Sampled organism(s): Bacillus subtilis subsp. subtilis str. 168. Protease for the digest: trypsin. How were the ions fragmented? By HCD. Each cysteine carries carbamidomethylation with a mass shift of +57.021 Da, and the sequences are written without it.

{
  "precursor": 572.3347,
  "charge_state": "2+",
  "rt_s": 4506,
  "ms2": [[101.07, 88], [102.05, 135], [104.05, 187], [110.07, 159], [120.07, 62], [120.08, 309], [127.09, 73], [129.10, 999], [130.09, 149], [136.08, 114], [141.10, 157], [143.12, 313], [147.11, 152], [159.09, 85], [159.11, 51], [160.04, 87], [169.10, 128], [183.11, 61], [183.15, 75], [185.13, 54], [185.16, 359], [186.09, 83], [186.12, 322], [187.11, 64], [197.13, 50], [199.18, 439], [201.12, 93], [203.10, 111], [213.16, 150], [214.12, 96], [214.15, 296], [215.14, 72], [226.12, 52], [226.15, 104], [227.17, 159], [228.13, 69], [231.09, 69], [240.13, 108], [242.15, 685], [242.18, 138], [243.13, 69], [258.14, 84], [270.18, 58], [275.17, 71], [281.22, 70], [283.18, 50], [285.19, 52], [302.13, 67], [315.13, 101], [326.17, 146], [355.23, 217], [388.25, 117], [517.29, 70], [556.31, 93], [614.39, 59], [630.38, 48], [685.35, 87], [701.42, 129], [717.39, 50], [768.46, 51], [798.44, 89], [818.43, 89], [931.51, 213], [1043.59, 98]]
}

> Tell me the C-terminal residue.
The residue is lysine (K).

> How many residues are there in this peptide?
Its length is 11 residues.

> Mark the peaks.
147.11 y1 +K
275.17 y3 +GA
388.25 y4 +L
517.29 y5 +E
630.38 y6 +I
701.42 y7 +A
931.51 y9 +TE
213.16 b2 +IV
129.10 y1-H2O
130.09 y1-NH3
201.12 y2-NH3
258.14 y3-NH3
185.16 a2
102.05 imm E

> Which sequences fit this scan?
IVTEAIELGAK
Confidence in the match: very strong, 99%